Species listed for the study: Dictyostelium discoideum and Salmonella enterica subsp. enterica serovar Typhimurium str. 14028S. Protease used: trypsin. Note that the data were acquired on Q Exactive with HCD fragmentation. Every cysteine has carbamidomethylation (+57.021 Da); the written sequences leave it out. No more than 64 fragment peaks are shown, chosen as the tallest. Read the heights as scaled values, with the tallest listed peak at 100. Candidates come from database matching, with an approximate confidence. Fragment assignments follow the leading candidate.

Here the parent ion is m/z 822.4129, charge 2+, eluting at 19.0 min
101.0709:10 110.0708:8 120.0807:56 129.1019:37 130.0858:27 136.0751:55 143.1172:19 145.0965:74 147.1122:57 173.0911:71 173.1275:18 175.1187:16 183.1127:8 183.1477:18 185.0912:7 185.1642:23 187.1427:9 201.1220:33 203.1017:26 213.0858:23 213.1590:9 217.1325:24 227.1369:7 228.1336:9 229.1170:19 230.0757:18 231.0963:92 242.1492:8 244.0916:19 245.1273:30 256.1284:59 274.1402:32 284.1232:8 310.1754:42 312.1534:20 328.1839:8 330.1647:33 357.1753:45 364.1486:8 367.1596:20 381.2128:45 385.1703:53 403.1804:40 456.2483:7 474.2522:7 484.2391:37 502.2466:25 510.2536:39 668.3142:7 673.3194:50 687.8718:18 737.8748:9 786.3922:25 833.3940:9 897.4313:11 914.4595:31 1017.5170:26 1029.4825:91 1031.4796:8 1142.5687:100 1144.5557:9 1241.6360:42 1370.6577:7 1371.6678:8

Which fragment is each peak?
147.1122 y1+ +K, 310.1754 y2+ +Y, 381.2128 y3+ +A, 510.2536 y4+ +E, 673.3194 y5+ +Y, 786.3922 y6+ +I, 914.4595 y7+ +Q, 1029.4825 y8+ +D, 1142.5687 y9+ +L, 1241.6360 y10+ +V, 173.0911 b2+ +TA, 274.1402 b3+ +T, 403.1804 b4+ +E, 502.2466 b5+ +V, 129.1019 y1-H2O+, 130.0858 y1-NH3+, 897.4313 y7-NH3+, 256.1284 b3-H2O+, 385.1703 b4-H2O+, 484.2391 b5-H2O+, 145.0965 a2+, 474.2522 a5+, 185.1642 int. VL-CO, 201.1220 int. EV-CO, 203.1017 int. TE-CO, 213.0858 int. TE-H2O, 213.1590 int. VL, 229.1170 int. EV, 231.0963 int. TE, 242.1492 int. QI, 244.0916 int. DQ, 312.1534 int. TEV-H2O, 328.1839 int. VLD, 330.1647 int. TEV, 357.1753 int. LDQ, 364.1486 int. YEA, 101.0709 Imm-Q, 136.0751 Imm-Y

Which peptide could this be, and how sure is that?
TATEVLDQIYEAYK (99%)

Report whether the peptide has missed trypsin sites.
None were missed.